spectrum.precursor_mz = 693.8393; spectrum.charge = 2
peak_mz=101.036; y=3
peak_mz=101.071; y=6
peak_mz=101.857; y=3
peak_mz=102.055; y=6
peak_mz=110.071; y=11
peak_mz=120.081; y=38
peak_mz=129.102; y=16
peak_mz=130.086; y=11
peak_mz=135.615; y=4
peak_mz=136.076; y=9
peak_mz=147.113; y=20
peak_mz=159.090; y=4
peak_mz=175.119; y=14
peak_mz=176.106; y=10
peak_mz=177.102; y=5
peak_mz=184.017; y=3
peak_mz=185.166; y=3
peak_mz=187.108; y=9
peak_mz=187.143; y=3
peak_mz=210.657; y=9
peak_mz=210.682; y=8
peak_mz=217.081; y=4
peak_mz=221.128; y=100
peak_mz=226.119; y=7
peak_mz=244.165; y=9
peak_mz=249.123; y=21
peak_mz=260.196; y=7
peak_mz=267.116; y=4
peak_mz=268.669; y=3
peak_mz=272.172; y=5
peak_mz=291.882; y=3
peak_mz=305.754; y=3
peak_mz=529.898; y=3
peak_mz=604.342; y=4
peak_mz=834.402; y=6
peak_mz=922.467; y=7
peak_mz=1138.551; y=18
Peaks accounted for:
m/z 147.11: y(1)+
m/z 260.20: y(2)+
m/z 604.34: y(5)+
m/z 922.47: y(8)+
m/z 1138.55: y(10)+
m/z 249.12: b(2)+
m/z 129.10: y(1)-H2O+
m/z 130.09: y(1)-NH3+
m/z 221.13: a(2)+
m/z 217.08: int SE
m/z 102.06: Imm-E
m/z 120.08: Imm-F
Rank 1: TFSEGFNMNVIK (probable)
PTMs: none; Molecular formula: C62H95N15O19S; Precursor error: -0.6 ppm; Bond coverage: 5 of 11; Order not shown by the fragments: T1-F2, S3-E4, G5-N7, M8-V10

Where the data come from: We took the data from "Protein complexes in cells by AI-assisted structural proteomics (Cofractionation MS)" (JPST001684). Sample species: Bacillus subtilis subsp. subtilis str. 168. Sample conditions: strain: 168. Digestion was done with trypsin. Instrument | Q Exactive.